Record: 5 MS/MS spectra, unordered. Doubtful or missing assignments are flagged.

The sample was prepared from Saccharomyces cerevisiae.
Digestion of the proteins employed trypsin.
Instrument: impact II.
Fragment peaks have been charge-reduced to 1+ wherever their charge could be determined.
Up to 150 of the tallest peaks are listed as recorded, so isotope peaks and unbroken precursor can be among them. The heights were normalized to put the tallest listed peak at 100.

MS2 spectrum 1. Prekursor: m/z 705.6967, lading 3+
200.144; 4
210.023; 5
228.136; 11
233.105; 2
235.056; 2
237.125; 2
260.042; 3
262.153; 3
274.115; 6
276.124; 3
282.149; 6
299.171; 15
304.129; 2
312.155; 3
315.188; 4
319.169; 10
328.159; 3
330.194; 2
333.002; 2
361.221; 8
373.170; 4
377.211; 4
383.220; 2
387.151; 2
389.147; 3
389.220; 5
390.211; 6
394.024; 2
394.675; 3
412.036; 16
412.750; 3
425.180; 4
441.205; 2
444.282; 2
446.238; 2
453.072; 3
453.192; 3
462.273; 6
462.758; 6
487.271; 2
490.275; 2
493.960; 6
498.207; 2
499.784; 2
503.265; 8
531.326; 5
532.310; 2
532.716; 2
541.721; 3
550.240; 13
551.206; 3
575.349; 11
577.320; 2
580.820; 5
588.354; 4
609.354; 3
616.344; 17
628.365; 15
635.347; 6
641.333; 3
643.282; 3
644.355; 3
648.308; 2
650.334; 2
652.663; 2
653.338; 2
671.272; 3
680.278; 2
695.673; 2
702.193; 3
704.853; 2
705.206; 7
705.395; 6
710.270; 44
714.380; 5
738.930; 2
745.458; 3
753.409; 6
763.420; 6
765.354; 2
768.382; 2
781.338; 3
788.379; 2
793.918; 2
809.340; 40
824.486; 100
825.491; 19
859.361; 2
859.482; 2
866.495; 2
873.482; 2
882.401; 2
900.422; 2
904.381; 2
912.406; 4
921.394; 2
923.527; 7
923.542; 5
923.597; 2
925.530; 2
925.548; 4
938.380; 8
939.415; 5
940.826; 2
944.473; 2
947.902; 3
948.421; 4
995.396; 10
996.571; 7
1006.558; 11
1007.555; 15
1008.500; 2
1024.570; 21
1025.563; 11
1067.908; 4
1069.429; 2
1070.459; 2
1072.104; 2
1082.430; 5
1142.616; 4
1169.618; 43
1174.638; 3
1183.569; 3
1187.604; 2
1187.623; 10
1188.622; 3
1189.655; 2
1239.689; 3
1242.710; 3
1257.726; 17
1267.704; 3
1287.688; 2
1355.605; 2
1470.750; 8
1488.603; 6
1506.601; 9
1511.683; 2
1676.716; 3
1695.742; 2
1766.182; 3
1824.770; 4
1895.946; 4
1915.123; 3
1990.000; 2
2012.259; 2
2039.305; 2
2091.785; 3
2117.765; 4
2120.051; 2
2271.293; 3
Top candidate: AAPETGIMELENNGLITVSR (prob. 90%)
Identified fragments: 262.153 y2, 361.221 y3, 462.273 y4, 487.271 y9 2+, 575.349 y5, 745.458 y7, 882.401 b9-H2O, 900.422 b9

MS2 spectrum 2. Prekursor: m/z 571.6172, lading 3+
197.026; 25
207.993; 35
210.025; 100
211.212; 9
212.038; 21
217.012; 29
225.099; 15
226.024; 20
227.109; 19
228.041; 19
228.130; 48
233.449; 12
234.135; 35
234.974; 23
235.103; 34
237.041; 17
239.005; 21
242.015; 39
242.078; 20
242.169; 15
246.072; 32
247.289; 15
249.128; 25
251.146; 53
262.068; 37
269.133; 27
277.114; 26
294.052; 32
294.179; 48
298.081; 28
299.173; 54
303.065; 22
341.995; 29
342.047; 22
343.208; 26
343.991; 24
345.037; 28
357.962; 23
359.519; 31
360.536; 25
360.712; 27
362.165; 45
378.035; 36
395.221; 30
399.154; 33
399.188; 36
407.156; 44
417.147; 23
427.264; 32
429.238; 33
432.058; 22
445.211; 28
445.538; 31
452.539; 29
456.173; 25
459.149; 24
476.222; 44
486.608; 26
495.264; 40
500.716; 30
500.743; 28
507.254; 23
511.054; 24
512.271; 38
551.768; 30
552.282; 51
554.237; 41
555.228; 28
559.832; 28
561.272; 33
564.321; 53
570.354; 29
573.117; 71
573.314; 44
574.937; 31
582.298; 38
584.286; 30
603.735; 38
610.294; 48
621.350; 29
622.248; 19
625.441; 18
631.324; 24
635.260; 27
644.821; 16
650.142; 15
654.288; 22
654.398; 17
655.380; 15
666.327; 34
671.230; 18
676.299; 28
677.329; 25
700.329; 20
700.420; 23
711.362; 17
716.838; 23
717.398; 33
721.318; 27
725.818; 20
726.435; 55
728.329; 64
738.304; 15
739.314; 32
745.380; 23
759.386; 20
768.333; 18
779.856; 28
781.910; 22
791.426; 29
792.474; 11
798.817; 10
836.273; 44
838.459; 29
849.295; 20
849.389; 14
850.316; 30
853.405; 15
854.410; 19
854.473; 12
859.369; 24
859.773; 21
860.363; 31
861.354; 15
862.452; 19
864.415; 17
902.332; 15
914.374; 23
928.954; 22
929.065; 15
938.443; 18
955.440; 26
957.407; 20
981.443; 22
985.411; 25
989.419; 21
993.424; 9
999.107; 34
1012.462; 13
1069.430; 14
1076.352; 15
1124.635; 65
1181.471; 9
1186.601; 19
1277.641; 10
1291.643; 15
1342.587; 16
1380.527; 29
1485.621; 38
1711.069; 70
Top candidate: KLNALNAEMSESMFK (prob. 90%)
Identified fragments: 294.179 y2, 427.264 b4, 644.821 b12 2+, 654.398 b6, 728.329 y6, 854.473 b8, 859.369 y7

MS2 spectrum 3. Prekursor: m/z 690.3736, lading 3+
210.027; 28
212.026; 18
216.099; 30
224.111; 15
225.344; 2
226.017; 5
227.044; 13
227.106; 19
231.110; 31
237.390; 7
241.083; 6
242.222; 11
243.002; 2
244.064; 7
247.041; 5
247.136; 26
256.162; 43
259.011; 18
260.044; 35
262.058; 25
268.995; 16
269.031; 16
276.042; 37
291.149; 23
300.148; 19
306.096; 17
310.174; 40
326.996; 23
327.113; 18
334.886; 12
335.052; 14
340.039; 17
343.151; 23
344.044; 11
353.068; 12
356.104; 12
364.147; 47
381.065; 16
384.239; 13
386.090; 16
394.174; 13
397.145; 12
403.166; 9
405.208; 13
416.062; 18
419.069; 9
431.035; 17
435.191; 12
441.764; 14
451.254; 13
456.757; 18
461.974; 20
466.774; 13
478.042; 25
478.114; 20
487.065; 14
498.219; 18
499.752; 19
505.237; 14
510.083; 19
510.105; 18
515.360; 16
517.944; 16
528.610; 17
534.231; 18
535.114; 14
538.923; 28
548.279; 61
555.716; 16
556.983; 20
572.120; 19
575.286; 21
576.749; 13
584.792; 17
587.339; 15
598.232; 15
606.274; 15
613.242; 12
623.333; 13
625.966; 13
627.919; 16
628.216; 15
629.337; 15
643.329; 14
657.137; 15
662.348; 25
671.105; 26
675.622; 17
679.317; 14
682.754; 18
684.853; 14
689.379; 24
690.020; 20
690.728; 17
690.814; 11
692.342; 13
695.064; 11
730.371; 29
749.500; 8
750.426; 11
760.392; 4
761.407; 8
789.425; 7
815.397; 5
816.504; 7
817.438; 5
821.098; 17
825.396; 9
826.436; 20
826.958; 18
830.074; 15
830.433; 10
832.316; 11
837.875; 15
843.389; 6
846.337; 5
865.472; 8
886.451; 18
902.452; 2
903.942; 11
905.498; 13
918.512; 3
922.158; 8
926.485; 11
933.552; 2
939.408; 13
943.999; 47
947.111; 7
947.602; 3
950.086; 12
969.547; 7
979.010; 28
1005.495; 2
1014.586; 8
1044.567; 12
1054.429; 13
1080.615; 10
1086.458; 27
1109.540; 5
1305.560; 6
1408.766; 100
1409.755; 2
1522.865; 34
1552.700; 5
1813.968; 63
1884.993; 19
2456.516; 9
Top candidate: LAAYELPLLAQYRQEYK (prob. 90%)
Identified fragments: 256.162 b3, 310.174 y2, 548.279 b5, 817.438 y13-NH3 2+, 886.451 y6, 1408.766 y11, 1813.968 y14, 1884.993 y15

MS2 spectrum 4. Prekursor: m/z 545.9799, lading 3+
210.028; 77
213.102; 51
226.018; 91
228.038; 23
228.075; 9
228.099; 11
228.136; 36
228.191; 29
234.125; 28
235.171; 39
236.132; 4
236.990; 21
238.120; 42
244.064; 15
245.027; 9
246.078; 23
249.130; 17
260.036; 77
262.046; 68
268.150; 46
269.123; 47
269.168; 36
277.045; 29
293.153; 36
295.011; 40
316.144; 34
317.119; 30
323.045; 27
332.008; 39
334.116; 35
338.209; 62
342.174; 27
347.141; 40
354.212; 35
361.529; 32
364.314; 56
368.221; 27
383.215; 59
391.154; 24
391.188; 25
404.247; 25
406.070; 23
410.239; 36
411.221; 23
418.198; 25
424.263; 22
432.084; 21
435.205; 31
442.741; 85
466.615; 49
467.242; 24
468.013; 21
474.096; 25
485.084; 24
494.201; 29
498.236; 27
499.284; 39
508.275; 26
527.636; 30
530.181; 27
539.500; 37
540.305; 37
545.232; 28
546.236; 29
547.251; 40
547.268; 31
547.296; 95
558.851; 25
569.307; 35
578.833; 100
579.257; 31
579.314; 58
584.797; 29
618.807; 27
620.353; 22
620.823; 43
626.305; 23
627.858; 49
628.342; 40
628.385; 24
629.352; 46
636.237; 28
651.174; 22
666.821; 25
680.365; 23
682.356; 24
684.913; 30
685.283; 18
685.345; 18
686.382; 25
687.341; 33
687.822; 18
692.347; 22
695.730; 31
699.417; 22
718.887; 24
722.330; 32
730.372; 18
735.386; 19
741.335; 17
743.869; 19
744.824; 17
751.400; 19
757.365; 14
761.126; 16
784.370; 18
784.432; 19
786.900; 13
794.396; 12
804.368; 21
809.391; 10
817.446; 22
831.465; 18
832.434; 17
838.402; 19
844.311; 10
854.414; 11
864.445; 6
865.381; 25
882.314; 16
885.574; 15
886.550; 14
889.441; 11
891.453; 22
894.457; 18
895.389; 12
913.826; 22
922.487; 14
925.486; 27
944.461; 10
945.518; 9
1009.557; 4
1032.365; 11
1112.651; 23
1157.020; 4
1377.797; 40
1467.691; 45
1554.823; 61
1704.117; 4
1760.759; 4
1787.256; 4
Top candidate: GPNIVPLPIREAMTK (prob. 60%)
Identified fragments: 269.123 b3, 540.305 precursor-NH3 3+, 620.353 b12-H2O 2+, 627.858 y11 2+, 686.382 b13-NH3 2+, 735.386 y6, 945.518 y8

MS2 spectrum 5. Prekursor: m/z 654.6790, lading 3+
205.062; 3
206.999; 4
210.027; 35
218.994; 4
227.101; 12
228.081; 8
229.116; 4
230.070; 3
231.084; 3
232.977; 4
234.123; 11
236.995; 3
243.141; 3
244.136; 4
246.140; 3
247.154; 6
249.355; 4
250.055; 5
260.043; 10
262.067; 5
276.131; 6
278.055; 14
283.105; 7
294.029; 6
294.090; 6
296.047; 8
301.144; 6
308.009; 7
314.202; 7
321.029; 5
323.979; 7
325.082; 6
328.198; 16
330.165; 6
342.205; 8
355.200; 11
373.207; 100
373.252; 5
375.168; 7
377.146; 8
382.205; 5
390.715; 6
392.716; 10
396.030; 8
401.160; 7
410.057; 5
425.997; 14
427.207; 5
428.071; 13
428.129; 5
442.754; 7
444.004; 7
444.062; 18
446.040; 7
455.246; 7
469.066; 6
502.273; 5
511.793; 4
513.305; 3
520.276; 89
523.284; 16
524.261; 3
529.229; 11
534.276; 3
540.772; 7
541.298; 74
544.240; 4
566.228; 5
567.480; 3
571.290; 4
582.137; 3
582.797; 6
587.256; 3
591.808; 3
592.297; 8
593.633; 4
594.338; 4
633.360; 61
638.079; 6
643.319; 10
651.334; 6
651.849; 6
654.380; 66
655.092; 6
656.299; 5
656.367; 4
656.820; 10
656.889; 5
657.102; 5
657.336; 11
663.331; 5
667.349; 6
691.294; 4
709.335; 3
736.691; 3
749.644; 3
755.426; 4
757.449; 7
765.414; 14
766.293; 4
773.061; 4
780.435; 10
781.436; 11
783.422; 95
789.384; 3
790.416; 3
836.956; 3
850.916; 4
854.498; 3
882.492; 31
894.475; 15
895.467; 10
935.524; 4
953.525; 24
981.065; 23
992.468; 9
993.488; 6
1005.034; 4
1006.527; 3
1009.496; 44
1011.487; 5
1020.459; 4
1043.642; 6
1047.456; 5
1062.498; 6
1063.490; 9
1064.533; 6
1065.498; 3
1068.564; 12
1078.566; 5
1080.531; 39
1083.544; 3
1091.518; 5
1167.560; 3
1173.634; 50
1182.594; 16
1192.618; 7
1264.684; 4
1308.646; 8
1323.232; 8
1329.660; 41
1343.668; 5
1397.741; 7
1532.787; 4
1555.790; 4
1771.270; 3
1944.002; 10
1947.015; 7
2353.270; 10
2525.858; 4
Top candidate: KDTPVIEVADNFIFPEK (prob. 99%)
Identified fragments: 227.101 b2-NH3, 229.116 int(EV), 342.205 int(VIE), 355.200 y3-H2O, 373.207 y3, 377.146 int(DNF), 382.205 y6-NH3 2+, 390.715 y6 2+, 502.273 y4-H2O, 513.305 a5, 520.276 y4, 523.284 b5-H2O, 524.261 b5-NH3, 540.772 y9 2+, 541.298 b5, 582.797 b11-H2O 2+, 591.808 b11 2+, 633.360 y5, 656.820 b12-NH3 2+, 755.426 a7, 765.414 b7-H2O, 780.435 y6, 783.422 b7, 854.498 a8, 882.492 b8, 894.475 y7, 935.524 b9-H2O, 953.525 b9, 992.468 y8-NH3, 1009.496 y8, 1063.490 y9-NH3, 1068.564 b10, 1080.531 y9, 1182.594 b11, 1308.646 y11, 1329.660 b12